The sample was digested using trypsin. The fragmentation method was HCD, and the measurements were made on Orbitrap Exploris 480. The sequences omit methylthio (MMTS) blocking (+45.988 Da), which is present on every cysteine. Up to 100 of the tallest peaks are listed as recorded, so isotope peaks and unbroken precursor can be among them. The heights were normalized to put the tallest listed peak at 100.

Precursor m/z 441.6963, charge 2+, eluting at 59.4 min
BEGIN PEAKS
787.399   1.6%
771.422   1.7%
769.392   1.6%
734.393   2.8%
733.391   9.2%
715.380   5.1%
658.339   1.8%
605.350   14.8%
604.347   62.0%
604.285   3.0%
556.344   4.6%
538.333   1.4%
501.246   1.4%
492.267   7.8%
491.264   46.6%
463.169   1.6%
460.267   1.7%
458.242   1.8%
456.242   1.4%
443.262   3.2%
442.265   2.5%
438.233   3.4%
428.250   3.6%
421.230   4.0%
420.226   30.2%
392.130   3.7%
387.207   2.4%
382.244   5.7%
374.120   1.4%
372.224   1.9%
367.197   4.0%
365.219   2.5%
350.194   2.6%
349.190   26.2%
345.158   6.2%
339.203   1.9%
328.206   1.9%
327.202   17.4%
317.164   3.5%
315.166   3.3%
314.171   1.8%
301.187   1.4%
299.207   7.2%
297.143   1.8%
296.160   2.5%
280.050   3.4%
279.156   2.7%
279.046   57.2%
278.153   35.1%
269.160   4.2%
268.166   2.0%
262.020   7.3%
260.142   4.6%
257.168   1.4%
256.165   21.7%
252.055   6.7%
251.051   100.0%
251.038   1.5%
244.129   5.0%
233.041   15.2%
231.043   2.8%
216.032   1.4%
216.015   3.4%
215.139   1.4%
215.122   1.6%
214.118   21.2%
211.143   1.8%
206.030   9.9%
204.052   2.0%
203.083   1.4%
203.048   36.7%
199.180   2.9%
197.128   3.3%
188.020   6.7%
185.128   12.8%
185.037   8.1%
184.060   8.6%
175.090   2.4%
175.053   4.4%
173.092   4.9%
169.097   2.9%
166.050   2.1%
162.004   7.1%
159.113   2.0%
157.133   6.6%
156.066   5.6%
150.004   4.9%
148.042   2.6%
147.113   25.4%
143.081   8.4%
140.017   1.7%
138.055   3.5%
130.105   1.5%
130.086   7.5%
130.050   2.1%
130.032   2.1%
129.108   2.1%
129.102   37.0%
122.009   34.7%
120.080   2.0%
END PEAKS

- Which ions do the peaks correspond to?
  147.113  y(1) +K
278.153  y(2) +M
349.190  y(3) +A
420.226  y(4) +A
491.264  y(5) +A
604.347  y(6) +L
733.391  y(7) +E
367.197  y(7)²⁺
279.046  b(2) +CE
392.130  b(3) +L
463.169  b(4) +A
129.102  y(1)-H2O
130.086  y(1)-NH3
260.142  y(2)-H2O
715.380  y(7)-H2O
374.120  b(3)-H2O
122.009  a(1)
251.051  a(2)
143.081  int(AA)
157.133  int(LA-CO)
175.090  int(AM-CO)
185.128  int(LA)
203.083  int(AM)
214.118  int(AAA)
256.165  int(LAA)
296.160  int(ELA-H2O)
314.171  int(ELA)
327.202  int(LAAA)
345.158  int(AAAM)
215.122  int(AAA) M+1
252.055  a(2) M+1
257.168  int(LAA) M+1
279.156  y(2) M+1
280.050  b(2) M+1
328.206  int(LAAA) M+1
350.194  y(3) M+1
421.230  y(4) M+1
492.267  y(5) M+1
605.350  y(6) M+1
734.393  y(7) M+1

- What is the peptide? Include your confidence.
  CELAAAMK
Probability correct: 99%
Also possible: none

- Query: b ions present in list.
  b2, b3 and b4.

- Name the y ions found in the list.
  y1, y2, y3, y4, y5, y6 and y7.